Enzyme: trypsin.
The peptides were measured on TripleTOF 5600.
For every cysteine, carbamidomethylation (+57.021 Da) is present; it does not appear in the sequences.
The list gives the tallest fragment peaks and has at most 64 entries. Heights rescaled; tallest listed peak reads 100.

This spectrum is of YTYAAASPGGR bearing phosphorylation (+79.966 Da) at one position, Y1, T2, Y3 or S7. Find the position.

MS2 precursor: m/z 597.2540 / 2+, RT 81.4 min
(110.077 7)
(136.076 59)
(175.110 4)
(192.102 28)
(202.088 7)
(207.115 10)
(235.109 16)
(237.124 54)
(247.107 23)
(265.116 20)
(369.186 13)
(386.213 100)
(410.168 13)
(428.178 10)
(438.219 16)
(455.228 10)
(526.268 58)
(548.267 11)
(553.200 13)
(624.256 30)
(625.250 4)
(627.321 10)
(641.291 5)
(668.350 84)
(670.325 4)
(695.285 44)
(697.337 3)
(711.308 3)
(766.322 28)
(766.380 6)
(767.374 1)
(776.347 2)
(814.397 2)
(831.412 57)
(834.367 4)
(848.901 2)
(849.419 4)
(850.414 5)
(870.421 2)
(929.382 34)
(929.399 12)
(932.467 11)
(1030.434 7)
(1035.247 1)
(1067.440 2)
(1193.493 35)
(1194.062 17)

The peptide is YTYAAAS(ph)PGGR; the site is S7. y6 at 624.256, y7 at 695.285 and y8 at 766.322: consistent with S7, not with Y3. Modification at S7 explains y6 at 624.256, y7 at 695.285 and y9 at 929.382; modification at T2 does not. Evidence: y6 at 624.256, y7 at 695.285 and y9 at 929.382. Fits S7. Does not fit Y1.

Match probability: 99%
Explained peaks:
immonium Y: 136.076
int(YA): 235.109
a2: 237.124
b2-H2O: 247.107
b2: 265.116
y4-NH3: 369.186
y4: 386.213
b3-H2O: 410.168
b3: 428.178
y5-H3PO4: 455.228
y6-H3PO4: 526.268
precursor-H3PO4(2+): 548.267
y6: 624.256
b6: 641.291
y8-H3PO4: 668.350
y7: 695.285
y8: 766.322
y9-H3PO4: 831.412
y9: 929.382
y10-H3PO4: 932.467
y10: 1030.434
precursor: 1193.493